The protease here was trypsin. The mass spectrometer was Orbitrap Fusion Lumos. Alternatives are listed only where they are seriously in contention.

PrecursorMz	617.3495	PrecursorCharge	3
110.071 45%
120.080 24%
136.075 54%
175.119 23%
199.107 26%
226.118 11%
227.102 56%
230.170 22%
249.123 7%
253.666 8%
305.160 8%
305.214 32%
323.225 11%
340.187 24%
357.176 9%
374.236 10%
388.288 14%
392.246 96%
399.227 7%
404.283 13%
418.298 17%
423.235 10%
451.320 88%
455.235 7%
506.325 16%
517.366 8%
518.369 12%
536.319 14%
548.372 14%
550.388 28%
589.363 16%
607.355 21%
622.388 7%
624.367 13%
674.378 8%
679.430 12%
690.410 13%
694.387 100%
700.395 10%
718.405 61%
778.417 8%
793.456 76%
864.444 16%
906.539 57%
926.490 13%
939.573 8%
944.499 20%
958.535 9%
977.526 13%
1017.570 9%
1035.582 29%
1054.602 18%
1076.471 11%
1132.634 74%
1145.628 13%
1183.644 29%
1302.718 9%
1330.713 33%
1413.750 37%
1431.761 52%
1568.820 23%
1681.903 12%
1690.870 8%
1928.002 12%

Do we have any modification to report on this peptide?
Yes (a TMTpro tag on the N-terminus).

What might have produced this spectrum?
(+304.21)-SPQTPELVSALTFR 0.99

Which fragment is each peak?
  120.080 imm(F)
  175.119 y1
  199.107 int. TP
  226.118 int. PQ
  227.102 int. PE
  249.123 int. TF
  305.160 y2-NH3
  305.214 intact tag
  340.187 int. PEL
  392.246 b1
  423.235 y3
  536.319 y4
  589.363 a3
  607.355 y5
  690.410 a4
  694.387 y6
  700.395 b4-H2O
  718.405 b4
  793.456 y7
  906.539 y8
  926.490 b6-H2O
  944.499 b6
  1017.570 y9-H2O
  1035.582 y9
  1132.634 y10

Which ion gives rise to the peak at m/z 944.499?
m/z 944.499 is b6: the first 6 residues (SPQTPE), charge 1+.

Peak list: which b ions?
b1, b4 and b6.

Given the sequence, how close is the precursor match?
We calculate m/z 617.3496, so the error is -0.2 ppm.

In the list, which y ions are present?
y1, y3, y4, y5, y6, y7, y8, y9 and y10.